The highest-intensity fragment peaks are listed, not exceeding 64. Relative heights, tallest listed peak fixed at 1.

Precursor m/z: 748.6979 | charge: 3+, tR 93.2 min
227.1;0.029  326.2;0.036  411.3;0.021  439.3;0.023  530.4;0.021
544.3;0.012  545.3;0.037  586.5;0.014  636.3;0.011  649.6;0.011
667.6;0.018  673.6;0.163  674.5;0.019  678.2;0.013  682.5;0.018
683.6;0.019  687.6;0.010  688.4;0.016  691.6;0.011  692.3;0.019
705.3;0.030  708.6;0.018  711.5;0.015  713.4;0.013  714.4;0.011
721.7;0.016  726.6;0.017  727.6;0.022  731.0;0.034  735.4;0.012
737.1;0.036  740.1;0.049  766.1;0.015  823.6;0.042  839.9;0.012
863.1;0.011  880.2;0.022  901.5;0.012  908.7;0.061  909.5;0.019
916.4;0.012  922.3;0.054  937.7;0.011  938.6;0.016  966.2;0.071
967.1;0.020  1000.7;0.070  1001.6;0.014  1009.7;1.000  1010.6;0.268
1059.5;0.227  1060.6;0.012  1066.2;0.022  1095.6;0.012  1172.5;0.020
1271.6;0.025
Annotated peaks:
- y14(2+), 823.6
- y15(2+) +I, 880.2
- y17(2+) +N(+0.98)G, 966.2
- y18(2+) +S, 1009.7
- y18(3+), 673.6
- y19(2+) +I, 1066.2
- b2 +II, 227.1
- b4-H2O, 411.3
Assignment: IISN(+0.98)GIDDGLHAEDDQLRVY (80%)
Neutral mass: 2243.072 Da

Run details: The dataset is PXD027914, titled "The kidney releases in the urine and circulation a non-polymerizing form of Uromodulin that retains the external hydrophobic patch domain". The sample is from Homo sapiens. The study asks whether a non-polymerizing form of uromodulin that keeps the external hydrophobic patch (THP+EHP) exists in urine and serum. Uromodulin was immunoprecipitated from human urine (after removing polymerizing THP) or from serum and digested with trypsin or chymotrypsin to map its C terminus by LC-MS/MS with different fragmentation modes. Recorded for this sample: method: Orbitrap Fusion Lumos, chymotrypsin digest, CID. Proteins were subjected to digestion with chymotrypsin. Fragment ions were generated by CID. Fragments were measured at unit resolution, so match them within 0.5 m/z.